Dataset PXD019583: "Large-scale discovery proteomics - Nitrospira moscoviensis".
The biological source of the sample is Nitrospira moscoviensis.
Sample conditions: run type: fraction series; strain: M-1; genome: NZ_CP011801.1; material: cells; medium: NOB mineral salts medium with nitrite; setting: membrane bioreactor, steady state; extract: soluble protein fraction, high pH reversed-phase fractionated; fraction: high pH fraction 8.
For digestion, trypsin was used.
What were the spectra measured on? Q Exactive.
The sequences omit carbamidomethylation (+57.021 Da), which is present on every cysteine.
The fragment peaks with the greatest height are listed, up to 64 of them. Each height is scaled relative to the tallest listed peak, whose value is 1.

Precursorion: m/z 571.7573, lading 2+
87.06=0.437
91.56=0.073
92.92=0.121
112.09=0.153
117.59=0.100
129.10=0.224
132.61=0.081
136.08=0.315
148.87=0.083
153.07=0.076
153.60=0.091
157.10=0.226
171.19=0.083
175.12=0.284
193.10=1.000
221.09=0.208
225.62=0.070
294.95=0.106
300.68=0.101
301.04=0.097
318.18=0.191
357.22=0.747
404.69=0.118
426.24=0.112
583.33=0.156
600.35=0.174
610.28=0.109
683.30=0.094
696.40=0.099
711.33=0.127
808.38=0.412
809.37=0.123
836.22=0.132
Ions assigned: {"318.18": "y3", "610.28": "y5", "711.33": "y6", "808.38": "y7", "404.69": "y7++", "221.09": "b2", "129.10": "y1-H2O", "193.10": "a2", "87.06": "immonium N", "136.08": "immonium Y"}
Best candidate: GYNPTYEGNK
Confidence: 99%
Molecular formula: C50H71N13O18 | Calculated monoisotopic mass: 1141.5040 Da | Share of listed intensity explained: 48% | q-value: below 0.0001 | Protein's organism: Nitrospira moscoviensis | Precursor neutral mass: 1141.500 Da | Residues whose order the peaks leave open: G1-Y2, Y6-E7, G8-K10